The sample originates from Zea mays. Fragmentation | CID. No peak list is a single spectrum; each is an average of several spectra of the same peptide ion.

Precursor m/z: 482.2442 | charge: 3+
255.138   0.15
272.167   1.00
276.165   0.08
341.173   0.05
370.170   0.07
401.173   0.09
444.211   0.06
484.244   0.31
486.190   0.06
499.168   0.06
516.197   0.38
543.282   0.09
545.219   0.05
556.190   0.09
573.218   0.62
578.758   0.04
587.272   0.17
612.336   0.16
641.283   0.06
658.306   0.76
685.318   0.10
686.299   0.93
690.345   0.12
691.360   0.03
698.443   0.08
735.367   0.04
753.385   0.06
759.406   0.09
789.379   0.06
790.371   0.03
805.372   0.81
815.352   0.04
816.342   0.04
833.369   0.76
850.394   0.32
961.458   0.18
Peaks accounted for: 272.167: y2 +PR, 484.244: y4 +PD, 612.336: y5 +K, 759.406: y6 +F, 401.173: b3 +DRE, 516.197: b4 +N[+0.9840], 573.218: b5 +G, 686.299: b6 +L, 833.369: b7 +F, 961.458: b8 +K, 587.272: b10(2+) +PD, 255.138: y2-NH3, 370.170: y3-NH3, 499.168: b4-NH3, 556.190: b5-NH3, 815.352: b7-H2O, 816.342: b7-NH3, 578.758: b10-NH3(2+), 545.219: a5, 658.306: a6, 805.372: a7, 276.165: int(FK), 341.173: int(KPD)
Rank 1: DREN[+0.9840]GLFKPDPR 0.99
Molecular formula: C62H97N19O21 | Residues whose order the peaks leave open: D1-E3, P9-D10, P11-R12